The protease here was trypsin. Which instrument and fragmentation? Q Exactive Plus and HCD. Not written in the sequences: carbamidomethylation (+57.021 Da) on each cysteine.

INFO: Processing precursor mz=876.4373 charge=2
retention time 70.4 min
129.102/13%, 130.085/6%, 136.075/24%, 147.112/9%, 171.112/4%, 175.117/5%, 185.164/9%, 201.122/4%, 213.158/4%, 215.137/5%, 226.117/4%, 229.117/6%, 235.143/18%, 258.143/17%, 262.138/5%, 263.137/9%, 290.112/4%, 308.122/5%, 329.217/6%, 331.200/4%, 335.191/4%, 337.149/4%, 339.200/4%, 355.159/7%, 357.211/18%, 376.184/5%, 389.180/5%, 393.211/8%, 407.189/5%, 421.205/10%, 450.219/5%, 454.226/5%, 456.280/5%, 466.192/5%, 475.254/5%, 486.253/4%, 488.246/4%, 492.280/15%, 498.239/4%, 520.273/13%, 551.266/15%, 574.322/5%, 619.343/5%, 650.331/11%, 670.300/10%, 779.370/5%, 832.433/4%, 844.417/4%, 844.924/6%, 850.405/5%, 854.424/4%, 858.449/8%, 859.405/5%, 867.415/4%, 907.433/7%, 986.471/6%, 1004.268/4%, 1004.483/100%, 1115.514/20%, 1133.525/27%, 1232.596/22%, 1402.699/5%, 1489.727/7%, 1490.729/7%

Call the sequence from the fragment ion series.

The precursor has m/z 876.4373 and charge 2+, which gives a neutral mass of 1750.860 Da.

y fragments, read from the C-terminus, starting with one water and one proton (19.018):
y1 147.112: +128.094 = K
y3 335.191: +188.079 = perhaps G + M, or S + T (order unknown)
y4 450.219: +115.028 = maybe D
y5 551.266: +101.047 = T
y6 650.331: +99.065 = V
y7 779.370: +129.039 = maybe E
y8 850.405: +71.035 = A
y9 907.433: +57.028 = G
y10 1004.483: +97.050 = P
y11 1133.525: +129.042 = E
y12 1232.596: +99.071 = V
y14 1402.699: +170.103 = perhaps A + V, or G + L/I (order unknown)
y15 1489.727: +87.028 = S
End of the y ladder to MH+: 262.14 = perhaps V + Y (order unknown)

The b ions, taken from the N-terminus, build up from a proton (1.007):
b2 263.137: +262.130 = perhaps V + Y (order unknown)
b4 407.189: +144.052 = perhaps G + S (order unknown)
b5 520.273: +113.084 = L/I
b6 619.343: +99.070 = V

Joining the ladders at b 407.189 and y 1402.699: 57.01 = G

Sequence with mass gaps: <262.130>SGLVEPGA<129.039>VT<115.028><188.079>K. I and L are not distinguished.

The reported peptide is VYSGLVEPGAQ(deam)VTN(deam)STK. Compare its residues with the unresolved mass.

262.130 Da is VY, whose residues add up to 262.132.
129.039 Da is Q(deam), whose residues add up to 129.043.
115.028 Da is N(deam), whose residues add up to 115.027.
188.079 Da is ST, whose residues add up to 188.080.
Calculated mass 1750.863 Da; observed 1750.860 Da.

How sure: very strong
Identified fragments: y(1)-H2O (129.102) | y(1)-NH3 (130.085) | immonium Y (136.075) | y(1) (147.112) | GL internal (171.112) | LV-CO internal (185.164) | VT internal (201.122) | LV internal (213.158) | PGA internal (226.117) | VE internal (229.117) | a(2) (235.143) | SGL internal (258.143) | b(2) (263.137) | YSG-H2O internal (290.112) | YSG internal (308.122) | y(3) (335.191) | EPGA internal (355.159) | SGLV internal (357.211) | b(4)-H2O (389.180) | b(4) (407.189) | YSGL internal (421.205) | y(4) (450.219) | y(9)²⁺ (454.226) | a(5) (492.280) | b(5) (520.273) | y(5) (551.266) | b(6) (619.343) | y(6) (650.331) | y(7) (779.370) | y(8) (850.405) | y(9) (907.433) | y(10)-H2O (986.471) | y(10) (1004.483) | y(11)-H2O (1115.514) | y(11) (1133.525) | y(12) (1232.596) | y(14) (1402.699) | y(15) (1489.727) | y(15) isotope (1490.729)